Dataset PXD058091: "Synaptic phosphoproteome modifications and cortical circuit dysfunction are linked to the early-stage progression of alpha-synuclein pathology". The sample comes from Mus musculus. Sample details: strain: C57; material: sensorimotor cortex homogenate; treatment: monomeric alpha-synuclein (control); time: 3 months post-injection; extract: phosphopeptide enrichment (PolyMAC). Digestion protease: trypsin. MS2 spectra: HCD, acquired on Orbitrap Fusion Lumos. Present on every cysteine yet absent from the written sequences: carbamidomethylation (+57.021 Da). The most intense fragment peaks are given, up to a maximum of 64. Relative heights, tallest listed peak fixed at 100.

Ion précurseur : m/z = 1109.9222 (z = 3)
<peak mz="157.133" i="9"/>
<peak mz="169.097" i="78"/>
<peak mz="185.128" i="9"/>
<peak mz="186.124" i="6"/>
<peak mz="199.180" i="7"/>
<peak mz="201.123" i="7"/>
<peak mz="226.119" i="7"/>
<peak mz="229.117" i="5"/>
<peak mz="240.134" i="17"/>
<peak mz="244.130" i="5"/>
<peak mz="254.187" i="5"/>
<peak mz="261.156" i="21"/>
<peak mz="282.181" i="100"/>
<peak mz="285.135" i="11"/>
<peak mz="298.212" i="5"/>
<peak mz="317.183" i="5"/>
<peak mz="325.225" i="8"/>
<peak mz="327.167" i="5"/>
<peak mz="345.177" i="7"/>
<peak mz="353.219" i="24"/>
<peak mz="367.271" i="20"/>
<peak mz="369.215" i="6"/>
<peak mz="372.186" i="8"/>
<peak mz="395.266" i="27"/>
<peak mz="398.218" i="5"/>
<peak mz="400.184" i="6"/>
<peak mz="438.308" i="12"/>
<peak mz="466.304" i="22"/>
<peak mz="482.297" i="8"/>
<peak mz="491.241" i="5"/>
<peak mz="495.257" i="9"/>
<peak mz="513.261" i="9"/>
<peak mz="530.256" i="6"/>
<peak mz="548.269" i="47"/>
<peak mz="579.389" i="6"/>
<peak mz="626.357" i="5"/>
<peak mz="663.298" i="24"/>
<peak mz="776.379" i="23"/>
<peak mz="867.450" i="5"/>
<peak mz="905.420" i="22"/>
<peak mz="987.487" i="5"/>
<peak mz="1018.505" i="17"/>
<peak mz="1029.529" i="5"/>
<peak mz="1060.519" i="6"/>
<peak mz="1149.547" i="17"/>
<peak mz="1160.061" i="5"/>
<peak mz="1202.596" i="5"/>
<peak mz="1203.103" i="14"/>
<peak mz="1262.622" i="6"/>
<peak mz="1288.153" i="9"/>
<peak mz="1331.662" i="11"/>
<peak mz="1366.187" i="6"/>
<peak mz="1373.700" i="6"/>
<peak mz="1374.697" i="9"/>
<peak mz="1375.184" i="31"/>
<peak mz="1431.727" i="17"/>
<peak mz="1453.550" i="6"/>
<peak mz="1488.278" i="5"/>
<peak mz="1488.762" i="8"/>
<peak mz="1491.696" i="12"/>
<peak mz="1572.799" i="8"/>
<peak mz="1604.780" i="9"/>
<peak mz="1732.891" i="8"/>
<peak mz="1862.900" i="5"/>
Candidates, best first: {"IAPALISSGISVVEQ(+0.98)EKLDNLMLELDGTENK": "85%"}
PTMs: deamidation on Q15
Chemical formula: C144H243N35O52S
Precursor error: +8.4 ppm
Share of listed intensity explained: 80%
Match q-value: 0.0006
Protein: Gamma-enolase (Eno2, P17183)
Protein positions: 73-103
Residues whose order the peaks leave open: I1-A2, G9-I10, S11-V13, E14-E16, D19-N20, T28-E29, N30-K31
Fragment annotation: {"a2": 157.133, "int. AP": 169.097, "b2": 185.128, "int. IS": 201.123, "int. VE": 229.117, "int. APA": 240.134, "y2-NH3": 244.130, "a3": 254.187, "y2": 261.156, "b3": 282.181, "int. ALI": 298.212, "a4": 325.225, "int. ISSG": 345.177, "b4": 353.219, "y3-H2O": 372.186, "int. PALI": 395.266, "a5": 438.308, "b5": 466.304, "int. PALIS": 482.297, "y4": 491.241, "y5-H2O": 530.256, "y5": 548.269, "b6": 579.389, "y6": 663.298, "y7": 776.379, "y8": 905.420, "y17-NH3 2+": 987.487, "y9": 1018.505, "y18 2+": 1060.519, "y10": 1149.547, "y21 2+": 1203.103, "y11": 1262.622, "y23 2+": 1288.153, "y24 2+": 1331.662, "y25-H2O 2+": 1366.187, "y25 2+": 1375.184, "y26 2+": 1431.727, "y27 2+": 1488.278, "y13": 1491.696, "y14": 1604.780, "y15": 1732.891}